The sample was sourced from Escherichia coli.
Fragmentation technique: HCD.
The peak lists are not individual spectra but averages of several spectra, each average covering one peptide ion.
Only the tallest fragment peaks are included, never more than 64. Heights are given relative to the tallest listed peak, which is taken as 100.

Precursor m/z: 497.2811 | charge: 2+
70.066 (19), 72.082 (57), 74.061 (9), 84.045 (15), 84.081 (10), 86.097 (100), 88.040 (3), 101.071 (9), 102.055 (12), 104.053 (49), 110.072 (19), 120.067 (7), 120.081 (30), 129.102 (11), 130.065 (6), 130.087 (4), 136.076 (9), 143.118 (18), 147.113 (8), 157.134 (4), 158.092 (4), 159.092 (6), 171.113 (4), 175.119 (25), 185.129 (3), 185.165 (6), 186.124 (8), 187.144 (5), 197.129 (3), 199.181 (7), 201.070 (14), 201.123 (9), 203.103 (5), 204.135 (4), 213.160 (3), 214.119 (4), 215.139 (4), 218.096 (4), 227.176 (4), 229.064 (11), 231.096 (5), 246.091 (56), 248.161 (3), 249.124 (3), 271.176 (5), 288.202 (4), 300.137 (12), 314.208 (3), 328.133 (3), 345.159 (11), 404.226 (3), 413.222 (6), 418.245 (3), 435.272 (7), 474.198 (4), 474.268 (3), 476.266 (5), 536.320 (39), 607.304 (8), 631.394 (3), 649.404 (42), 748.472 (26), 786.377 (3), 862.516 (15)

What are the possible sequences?
- MNVLTFLR | 99%

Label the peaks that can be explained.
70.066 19 none
72.082 57 V immonium
74.061 9 T immonium
84.045 15 none
84.081 10 none
86.097 100 L/I immonium
88.040 3 none
101.071 9 none
102.055 12 none
104.053 49 M immonium
110.072 19 none
120.067 7 none
120.081 30 F immonium
129.102 11 none
130.065 6 none
130.087 4 none
136.076 9 none
143.118 18 none
147.113 8 none
157.134 4 none
158.092 4 y1-NH3
159.092 6 none
171.113 4 none
175.119 25 y1
185.129 3 none
185.165 6 int VL-CO
186.124 8 int NV-CO
187.144 5 int LT-CO
197.129 3 int LT-H2O
199.181 7 none
201.070 14 none
201.123 9 none
203.103 5 none
204.135 4 none
213.160 3 int VL
214.119 4 int NV
215.139 4 int LT
218.096 4 a2
227.176 4 none
229.064 11 b2-NH3
231.096 5 none
246.091 56 b2
248.161 3 none
249.124 3 int TF
271.176 5 y2-NH3
288.202 4 y2
300.137 12 none
314.208 3 int VLT
328.133 3 b3-NH3
345.159 11 b3
404.226 3 none
413.222 6 none
418.245 3 y3-NH3
435.272 7 y3
474.198 4 none
474.268 3 none
476.266 5 none
536.320 39 y4
607.304 8 none
631.394 3 y5-H2O
649.404 42 y5
748.472 26 y6
786.377 3 none
862.516 15 y7

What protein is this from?
Tyrosine--tRNA ligase (tyrS, P0AGJ9), residues 133 to 140.

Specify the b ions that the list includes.
b2 and b3.

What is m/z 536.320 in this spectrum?
The annotation at m/z 536.320 is y4, which stands for the last 4 residues (TFLR), charge 1+.

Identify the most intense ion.
m/z 86.097 corresponds to L/I immonium, i.e. the immonium ion of leucine or isoleucine.